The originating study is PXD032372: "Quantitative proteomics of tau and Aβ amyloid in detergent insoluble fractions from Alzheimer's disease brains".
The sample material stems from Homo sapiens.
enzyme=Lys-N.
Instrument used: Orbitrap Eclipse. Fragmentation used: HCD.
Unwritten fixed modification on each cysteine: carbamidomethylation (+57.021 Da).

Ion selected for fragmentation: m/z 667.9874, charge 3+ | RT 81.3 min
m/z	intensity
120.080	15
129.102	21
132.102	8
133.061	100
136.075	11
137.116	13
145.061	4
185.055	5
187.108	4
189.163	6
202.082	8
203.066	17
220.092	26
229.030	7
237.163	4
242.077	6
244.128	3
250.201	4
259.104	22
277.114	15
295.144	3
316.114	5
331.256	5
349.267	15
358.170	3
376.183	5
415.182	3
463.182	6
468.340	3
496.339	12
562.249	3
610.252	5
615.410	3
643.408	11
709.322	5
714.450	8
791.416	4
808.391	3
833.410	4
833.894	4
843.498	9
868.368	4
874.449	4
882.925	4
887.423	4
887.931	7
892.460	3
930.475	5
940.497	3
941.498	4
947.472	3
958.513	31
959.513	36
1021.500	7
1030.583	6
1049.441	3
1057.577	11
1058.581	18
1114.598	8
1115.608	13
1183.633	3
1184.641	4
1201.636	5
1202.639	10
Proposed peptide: KCLELFTELAEDKENY
Assignment confidence: highly likely, 90%
Next best: n/a
Elemental formula: C88H136N20O31S | Calculated mass: 2000.9401 Da | Mass error: +0.1 ppm | Matched intensity: 8% | Bonds covered: 4 of 15 | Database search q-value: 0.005 | Taxon: Homo sapiens | Measured neutral mass: 2000.940 Da | Stretches of unproven order: K1-F6, A10-Y16
Fragment ions:
y7+: 868.368
b6+: 791.416
b7+: 892.460
b8+: 1021.500
b7-H2O+: 874.449
imm(F): 120.080
imm(Y): 136.075